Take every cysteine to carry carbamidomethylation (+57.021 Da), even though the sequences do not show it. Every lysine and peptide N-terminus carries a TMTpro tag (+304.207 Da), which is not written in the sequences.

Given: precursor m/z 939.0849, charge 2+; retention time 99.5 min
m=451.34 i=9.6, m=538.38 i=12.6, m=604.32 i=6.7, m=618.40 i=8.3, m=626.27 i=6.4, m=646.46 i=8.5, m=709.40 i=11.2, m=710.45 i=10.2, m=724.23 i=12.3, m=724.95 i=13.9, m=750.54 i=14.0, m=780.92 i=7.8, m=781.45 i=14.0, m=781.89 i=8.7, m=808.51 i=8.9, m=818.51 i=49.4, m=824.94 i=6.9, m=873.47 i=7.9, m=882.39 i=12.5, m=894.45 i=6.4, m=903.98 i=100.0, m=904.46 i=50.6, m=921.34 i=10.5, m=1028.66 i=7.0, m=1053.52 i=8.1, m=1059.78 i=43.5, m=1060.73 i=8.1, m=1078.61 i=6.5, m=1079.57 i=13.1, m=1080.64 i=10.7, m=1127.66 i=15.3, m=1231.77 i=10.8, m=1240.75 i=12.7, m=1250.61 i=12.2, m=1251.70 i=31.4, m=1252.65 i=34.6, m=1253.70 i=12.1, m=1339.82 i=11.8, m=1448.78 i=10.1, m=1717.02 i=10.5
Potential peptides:
#1 DLLGDPLVLVSK (0.99)
Mods: only the fixed ones
Molecular formula: C74[13C]14H151N15[15N]4O24
Monoisotopic mass: 1876.1530 Da
Protein match: Macromolecule metabolism, macromolecule synthesis, modification, proteins and peptides-translation and modification (KY5_0511, A0A291Q1C8)
Observed mass: 1876.155 Da
Interpreted peaks: 451.34 is y1, 538.38 is y2, 750.54 is y4, 1059.78 is y7, 1231.77 is y9, 646.46 is b3, 818.51 is b5, 1028.66 is b7, 1127.66 is b8, 1240.75 is b9, 1339.82 is b10, 618.40 is a3, 1060.73 is y7 iso1

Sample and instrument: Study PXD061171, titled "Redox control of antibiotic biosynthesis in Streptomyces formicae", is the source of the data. Sample from Streptomyces formicae. Protease for the digest: trypsin. Instrument: Orbitrap Eclipse; fragmentation: CID. Fragment m/z values are accurate only to about 0.5.